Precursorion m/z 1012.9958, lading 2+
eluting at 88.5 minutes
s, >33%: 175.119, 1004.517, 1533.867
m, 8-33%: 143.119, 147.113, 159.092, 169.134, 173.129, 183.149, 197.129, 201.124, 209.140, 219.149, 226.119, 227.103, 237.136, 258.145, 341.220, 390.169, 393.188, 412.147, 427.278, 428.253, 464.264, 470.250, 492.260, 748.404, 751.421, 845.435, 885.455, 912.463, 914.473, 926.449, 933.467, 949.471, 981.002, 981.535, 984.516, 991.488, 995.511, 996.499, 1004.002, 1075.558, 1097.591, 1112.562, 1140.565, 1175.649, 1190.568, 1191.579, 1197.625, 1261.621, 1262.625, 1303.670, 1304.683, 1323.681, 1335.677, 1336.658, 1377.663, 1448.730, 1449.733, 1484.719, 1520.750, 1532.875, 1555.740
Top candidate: KYDVDTLDMVFLDHWK
Estimated confidence: 90%
Modified residues: none
Molecular formula: C94H137N21O27S
Calculated monoisotopic mass: 2023.9713 Da
Precursor mass error: +2.8 ppm
Intensity explained: 17%
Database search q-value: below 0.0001
Taxon: Homo sapiens
Measured neutral mass: 2023.977 Da
Residues whose order the peaks leave open: K1-T6, D8-V10, F11-D13, H14-W15
Ion assignments:
y1 147.113
imm(W) 159.092
b3-NH3 390.169
y3 470.250
y6 845.435
precursor-H2O^2 1004.002
y9 1190.568
y9 isotope 1191.579
y10 1303.670
y10 isotope 1304.683
b13 1555.740

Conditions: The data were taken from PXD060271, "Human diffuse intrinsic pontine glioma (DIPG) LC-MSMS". The sample comes from Homo sapiens. Proteolysis was carried out with trypsin. How were the spectra acquired? On Q Exactive HF, using HCD.